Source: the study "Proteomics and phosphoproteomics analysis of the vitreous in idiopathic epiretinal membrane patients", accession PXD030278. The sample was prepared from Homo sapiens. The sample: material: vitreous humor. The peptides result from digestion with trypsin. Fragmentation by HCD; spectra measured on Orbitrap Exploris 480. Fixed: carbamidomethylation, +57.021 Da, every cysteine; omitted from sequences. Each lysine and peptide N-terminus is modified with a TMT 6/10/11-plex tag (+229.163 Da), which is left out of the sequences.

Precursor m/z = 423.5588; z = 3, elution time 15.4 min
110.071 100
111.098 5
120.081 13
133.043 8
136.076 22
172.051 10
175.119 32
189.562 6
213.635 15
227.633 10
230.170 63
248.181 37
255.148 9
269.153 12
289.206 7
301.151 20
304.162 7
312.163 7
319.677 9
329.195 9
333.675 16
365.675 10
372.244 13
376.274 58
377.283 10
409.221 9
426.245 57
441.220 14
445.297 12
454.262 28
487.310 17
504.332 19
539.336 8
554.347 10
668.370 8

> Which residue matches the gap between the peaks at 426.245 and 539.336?
The gap comes to 113.091. The residue that fits is leucine or isoleucine (L/I), residue mass 113.084.

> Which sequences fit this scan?
SHM(+15.99)ELPGPR (99%)

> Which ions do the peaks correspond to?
{"imm(H)": 110.071, "y1": 175.119, "b2^2": 227.633, "intact tag": 230.170, "y2-17": 255.148, "a1": 289.206, "b3^2": 301.151, "y3-17": 312.163, "y3": 329.195, "b4^2": 365.675, "y4-17": 409.221, "y4": 426.245, "b2": 454.262, "y5": 539.336, "y6": 668.370}